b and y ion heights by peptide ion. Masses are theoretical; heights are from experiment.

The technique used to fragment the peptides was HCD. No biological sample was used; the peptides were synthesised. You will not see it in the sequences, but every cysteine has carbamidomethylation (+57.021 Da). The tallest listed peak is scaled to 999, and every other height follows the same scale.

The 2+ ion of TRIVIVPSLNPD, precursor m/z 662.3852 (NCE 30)
231.098	999	y2
341.734	10	b6++
345.140	80	y3
470.309	20	b4
583.393	100	b5
642.309	90	y6
682.461	390	b6
741.378	20	y7
866.546	80	b8
979.630	150	b9
1093.673	649	b10

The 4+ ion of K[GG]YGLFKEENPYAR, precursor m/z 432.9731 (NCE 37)
136.074	989	immonium Y
175.119	450	y1
246.156	599	y2
253.640	420	y4++
406.208	150	b2
409.219	889	y3
463.230	200	b3
495.245	30	b11+++
503.751	40	y8++
506.272	999	y4
576.314	110	b4
620.315	90	y5
662.338	30	y11++
723.382	90	b5
749.358	80	y6
878.400	240	y7
1006.495	50	y8

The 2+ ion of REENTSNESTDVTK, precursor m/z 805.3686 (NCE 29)
147.113	340	y1
248.160	669	y2
286.151	30	b2
347.229	360	y3
415.194	90	b3
462.256	110	y4
480.704	130	b8++
524.221	60	b9++
529.237	50	b4
563.304	50	y5
630.284	100	b5
632.258	140	b11++
650.336	130	y6
681.792	20	b12++
717.316	110	b6
732.316	170	b13++
831.359	180	b7
960.402	300	b8
1047.434	90	b9
1148.481	120	b10
1195.544	20	y11
1263.508	999	b11
1362.577	410	b12
1463.625	190	b13

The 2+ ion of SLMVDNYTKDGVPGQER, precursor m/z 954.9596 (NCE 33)
175.119	191	y1
201.123	397	b2
332.164	220	b3
586.294	999	y5
682.334	206	y12++
742.384	573	y7
789.381	73	y14++
823.365	59	b7
854.902	73	y15++
857.411	397	y8
911.444	73	y16++
985.506	235	y9
1086.554	426	y10
1249.617	176	y11
1363.660	59	y12
1478.687	147	y13

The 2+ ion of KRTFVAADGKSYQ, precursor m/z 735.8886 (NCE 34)
147.076	809	y1
285.203	100	b2
310.140	480	y2
386.251	30	b3
387.735	20	b7++
397.172	60	y3
445.248	100	b8++
525.267	80	y4
533.319	80	b4
537.806	440	b10++
581.322	789	b11++
582.288	230	y5
632.388	250	b5
662.854	480	b12++
697.315	60	y6
703.425	260	b6
768.352	50	y7
774.462	280	b7
839.389	60	y8
889.489	999	b8
946.510	509	b9
1074.605	480	b10
1161.637	110	b11
1186.574	30	y11
1324.701	50	b12

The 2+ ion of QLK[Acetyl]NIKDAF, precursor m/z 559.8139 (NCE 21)
166.086	839	y1
237.123	190	y2
242.150	200	b2
352.150	110	y3
412.255	130	b3
439.243	210	y7++
441.756	130	b7++
477.274	999	b8++
480.245	609	y4
495.785	60	y8++
526.298	50	b4
593.329	200	y5
639.382	170	b5
707.372	609	y6
767.477	60	b6
877.478	460	y7
882.504	90	b7
953.541	200	b8
990.562	40	y8

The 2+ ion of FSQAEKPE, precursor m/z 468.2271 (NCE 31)
235.108	240	b2
245.113	999	y2
351.177	70	y6++
363.166	70	b3
373.208	440	y3
502.251	240	y4
573.288	659	y5
701.346	160	y6
788.378	340	y7

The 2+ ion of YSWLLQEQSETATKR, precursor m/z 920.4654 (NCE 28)
175.119	20	y1
404.262	20	y3
437.182	60	b3
475.299	10	y4
550.266	50	b4
576.346	20	y5
645.836	30	y11++
663.350	20	b5
702.378	40	y12++
705.389	10	y6
792.421	50	y7
795.418	60	y13++
838.934	30	y14++
920.480	999	y8
1049.522	90	y9
1177.581	130	y10
1290.665	100	y11
1403.749	20	y12

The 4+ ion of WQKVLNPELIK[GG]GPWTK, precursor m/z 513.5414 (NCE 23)
147.113	90	y1
248.160	90	y2
266.150	50	y4++
294.661	80	y5++
315.145	80	b2
385.221	60	b6++
415.730	380	y6++
428.243	240	y10+++
433.748	20	b7++
434.240	30	y3
466.258	50	y11+++
472.272	100	y7++
488.617	280	b11+++
498.269	270	b8++
507.624	150	b12+++
528.814	120	y8++
531.293	240	y4
542.309	60	b4
554.811	450	b9++
579.673	150	y14+++
588.314	999	y5
602.002	50	b14+++
611.353	280	b10++
622.360	90	y15+++
635.684	80	b15+++
641.861	619	y10++
655.393	50	b5
698.883	100	y11++
769.436	130	b6
804.959	80	y13++
809.459	30	b13++
830.452	250	y6
995.531	40	b8
1108.615	60	b9

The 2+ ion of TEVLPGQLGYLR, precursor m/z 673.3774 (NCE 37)
175.119	60	y1
231.098	999	b2
288.203	10	y2
330.166	330	b3
452.256	80	y8++
508.288	70	y4
621.372	50	y5
749.430	20	y6
806.452	110	y7
903.505	929	y8
1016.589	120	y9
1115.657	60	y10

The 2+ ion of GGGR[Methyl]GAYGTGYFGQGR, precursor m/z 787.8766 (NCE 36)
115.050	40	b2
175.119	340	y1
232.140	160	y2
342.188	190	b4
360.199	50	y3
396.193	50	b9++
399.210	120	b5
417.220	310	y4
470.247	80	b6
564.289	220	y5
633.310	80	b7
690.332	60	b8
702.344	40	y13++
727.352	130	y6
784.374	420	y7
791.379	70	b9
848.401	360	b10
885.421	270	y8
942.443	879	y9
1011.464	529	b11
1105.506	749	y10
1158.533	140	b12
1176.543	360	y11
1215.554	330	b13
1233.565	999	y12
1343.613	70	b14

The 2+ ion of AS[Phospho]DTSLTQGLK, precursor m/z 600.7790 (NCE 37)
147.113	280	y1
239.043	20	b2
260.197	90	y2
317.218	549	y3
445.277	290	y4
546.325	999	y5
659.409	609	y6
746.441	939	y7
847.488	380	y8
962.515	50	y9

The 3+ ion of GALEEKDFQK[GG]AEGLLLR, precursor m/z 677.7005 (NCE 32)
129.066	70	b2
175.119	160	y1
242.150	170	b3
288.203	90	y2
371.193	60	b4
401.287	130	y3
500.235	40	b5
507.309	110	y8++
514.371	70	y4
571.393	609	y5
628.330	40	b6
630.815	30	b10++
644.872	20	y10++
666.333	30	b11++
700.435	829	y6
743.357	160	b7
766.433	180	y12++
771.472	999	y7
830.954	210	y13++
890.425	210	b8
895.476	270	y14++
952.018	130	y15++
1013.610	280	y8
1018.484	150	b9
1141.669	60	y9
1288.737	50	y10
1403.764	70	y11